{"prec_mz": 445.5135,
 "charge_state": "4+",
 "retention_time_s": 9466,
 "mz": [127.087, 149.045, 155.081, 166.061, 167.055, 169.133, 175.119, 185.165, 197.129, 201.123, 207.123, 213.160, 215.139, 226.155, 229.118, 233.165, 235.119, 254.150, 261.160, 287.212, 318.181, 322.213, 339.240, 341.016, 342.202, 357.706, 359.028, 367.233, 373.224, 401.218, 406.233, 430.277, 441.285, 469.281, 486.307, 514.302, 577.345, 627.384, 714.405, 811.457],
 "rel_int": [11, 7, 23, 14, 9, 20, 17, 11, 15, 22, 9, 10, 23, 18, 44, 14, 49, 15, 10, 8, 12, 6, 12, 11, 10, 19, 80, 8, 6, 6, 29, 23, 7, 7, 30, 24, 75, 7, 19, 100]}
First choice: FLGPVIVEIPHFAALR
Conf.: almost certain, 99%
PTMs: none
Bond coverage: 9 of 15
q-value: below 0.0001
Protein: Ankyrin-2 (Ank2, Q8C8R3)
Assignments: [(127.087, "int. GP-CO"), (155.081, "int. GP"), (169.133, "int. PV-CO"), (175.119, "y1"), (185.165, "int. VI-CO"), (197.129, "int. PV"), (201.123, "int. VE-CO"), (207.123, "int. PH-CO"), (213.160, "int. VI"), (229.118, "int. VE"), (233.165, "a2"), (235.119, "int. PH"), (254.150, "int. GPV"), (261.160, "b2"), (318.181, "b3"), (342.202, "int. IVE"), (357.706, "y6 2+"), (367.233, "int. LGPV"), (406.233, "y7 2+"), (430.277, "y4"), (486.307, "a5"), (514.302, "b5"), (577.345, "y5"), (627.384, "b6"), (714.405, "y6"), (811.457, "y7")]

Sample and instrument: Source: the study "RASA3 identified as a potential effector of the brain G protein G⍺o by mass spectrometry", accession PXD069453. Sample from Mus musculus. Sample details: material: whole brain lysate immunoprecipitate; treatment: anti-Gαo IP, GTPγS; dose: 100 µM nucleotide; extract: gel plug in-gel tryptic digest. The protease here was trypsin. Data acquired on Q Exactive Plus.